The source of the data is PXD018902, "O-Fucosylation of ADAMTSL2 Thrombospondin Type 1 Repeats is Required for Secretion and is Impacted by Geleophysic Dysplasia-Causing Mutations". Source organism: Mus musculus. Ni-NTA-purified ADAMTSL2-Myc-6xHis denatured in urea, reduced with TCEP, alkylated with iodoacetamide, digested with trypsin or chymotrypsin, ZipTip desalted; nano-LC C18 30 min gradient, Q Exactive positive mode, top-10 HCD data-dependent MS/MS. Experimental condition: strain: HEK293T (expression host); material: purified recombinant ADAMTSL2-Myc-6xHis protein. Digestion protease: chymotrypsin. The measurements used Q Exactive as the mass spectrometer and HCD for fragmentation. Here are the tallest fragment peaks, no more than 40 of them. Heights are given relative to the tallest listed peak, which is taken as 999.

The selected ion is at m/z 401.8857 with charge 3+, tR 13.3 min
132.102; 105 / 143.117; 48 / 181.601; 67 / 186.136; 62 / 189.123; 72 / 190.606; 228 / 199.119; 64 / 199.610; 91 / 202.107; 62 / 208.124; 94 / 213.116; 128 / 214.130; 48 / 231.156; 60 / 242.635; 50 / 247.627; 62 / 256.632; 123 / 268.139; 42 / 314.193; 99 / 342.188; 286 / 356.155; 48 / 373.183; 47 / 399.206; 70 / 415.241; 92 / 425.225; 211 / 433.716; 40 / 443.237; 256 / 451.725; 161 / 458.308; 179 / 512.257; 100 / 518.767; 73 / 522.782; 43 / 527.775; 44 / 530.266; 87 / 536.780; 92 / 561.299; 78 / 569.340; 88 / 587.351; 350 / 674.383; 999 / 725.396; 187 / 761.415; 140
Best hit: [Carbamidomethyl]-RQTSSERLGL - fairly high
Mods: carbamidomethylation on the N-terminus
Monoisotopic mass: 1202.6367 Da
Share of listed intensity explained: 73%
Bonds covered: 9 of 9
Protein match: ADAMTS-like protein 2 (Adamtsl2, Q7TSK7)
Precursor neutral mass: 1202.635 Da
Residues the ladder does not order: none
Peak identities: 132.10 = y1 | 186.14 = a1 | 189.12 = y2 | 213.12 = b3-H2O^2+ | 214.13 = b1 | 256.63 = b4-H2O^2+ | 314.19 = a2 | 342.19 = b2 | 373.18 = int. SER | 415.24 = a3 | 425.23 = b3-H2O | 443.24 = b3 | 451.73 = b7^2+ | 458.31 = y4 | 512.26 = b4-H2O | 527.78 = b9-H2O^2+ | 530.27 = b4 | 536.78 = b9^2+ | 569.34 = y5-H2O | 587.35 = y5 | 674.38 = y6 | 761.42 = y7